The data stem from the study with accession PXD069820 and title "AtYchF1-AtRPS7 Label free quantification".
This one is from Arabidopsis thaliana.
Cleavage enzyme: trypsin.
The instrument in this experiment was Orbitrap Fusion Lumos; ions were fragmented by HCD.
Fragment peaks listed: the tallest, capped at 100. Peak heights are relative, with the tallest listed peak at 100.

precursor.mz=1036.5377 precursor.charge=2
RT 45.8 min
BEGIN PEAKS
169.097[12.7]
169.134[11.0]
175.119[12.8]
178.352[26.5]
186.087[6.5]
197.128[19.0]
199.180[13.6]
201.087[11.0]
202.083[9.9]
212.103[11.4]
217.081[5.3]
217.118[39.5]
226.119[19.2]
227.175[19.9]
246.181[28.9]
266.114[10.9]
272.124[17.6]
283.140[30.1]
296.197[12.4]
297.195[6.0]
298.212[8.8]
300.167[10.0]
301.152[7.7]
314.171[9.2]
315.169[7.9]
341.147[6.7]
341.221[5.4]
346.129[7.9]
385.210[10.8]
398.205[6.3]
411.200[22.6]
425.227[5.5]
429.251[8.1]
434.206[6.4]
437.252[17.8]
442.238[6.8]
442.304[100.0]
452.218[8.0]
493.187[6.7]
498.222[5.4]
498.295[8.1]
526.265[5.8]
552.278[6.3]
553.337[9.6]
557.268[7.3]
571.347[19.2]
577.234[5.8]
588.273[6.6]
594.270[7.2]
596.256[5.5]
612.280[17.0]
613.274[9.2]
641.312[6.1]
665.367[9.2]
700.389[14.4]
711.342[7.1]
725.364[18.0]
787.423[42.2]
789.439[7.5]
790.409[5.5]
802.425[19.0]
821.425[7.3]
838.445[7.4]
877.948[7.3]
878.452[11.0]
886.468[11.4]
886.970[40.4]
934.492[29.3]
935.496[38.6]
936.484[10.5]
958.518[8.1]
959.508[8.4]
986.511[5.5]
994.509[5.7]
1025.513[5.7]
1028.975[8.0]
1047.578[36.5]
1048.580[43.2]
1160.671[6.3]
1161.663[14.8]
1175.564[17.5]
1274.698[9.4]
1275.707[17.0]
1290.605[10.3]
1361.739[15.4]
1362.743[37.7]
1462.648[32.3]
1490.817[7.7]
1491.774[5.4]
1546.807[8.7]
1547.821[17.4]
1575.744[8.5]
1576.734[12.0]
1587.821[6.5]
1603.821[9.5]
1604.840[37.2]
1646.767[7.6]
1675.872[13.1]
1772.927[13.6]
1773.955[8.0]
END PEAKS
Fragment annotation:
| m/z | ion |
|---|---|
| 442.304 | y4+ |
| 1048.580 | y9+ iso1 |
| 787.423 | y7+ |
| 1047.578 | y9+ |
| 283.140 | b3-H2O+ |
| 934.492 | y8+ |
| 246.181 | y2+ |
| 411.200 | PAGGQ internal |
| 571.347 | y5+ |
| 226.119 | PAG internal |
| 802.425 | y15++ |
| 1361.739 | y12+ |
| 700.389 | y6+ |
| 169.097 | b2-H2O+ |
| 296.197 | PVV internal |
| 886.468 | y17++ |
| 878.452 | y17-NH3++ iso1 |
| 553.337 | y5-H2O+ |
| 1603.821 | y15+ |
| 1274.698 | y11+ |
| 1546.807 | y14+ |
| 452.218 | b5-NH3+ |
| 315.169 | SNI internal |
| 346.129 | SEE internal |
| 301.152 | b3+ |
| 877.948 | y17-NH3++ |
| 711.342 | b8+ |
| 186.087 | AGG internal |
| 398.205 | b4+ |
| 1160.671 | y10+ |
| 526.265 | b6+ |
| 1025.513 | b11+ |
| 341.221 | NIL internal |
Likeliest peptide: VSNPAGGQSNILFSEEPVVK
Conf.: secure, 99%
Formula: C91H146N24O31 | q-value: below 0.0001 | Precursor neutral mass: 2071.061 Da | Order not fixed by the main ion series: V1-N3, G7-Q8, P17-V18, V19-K20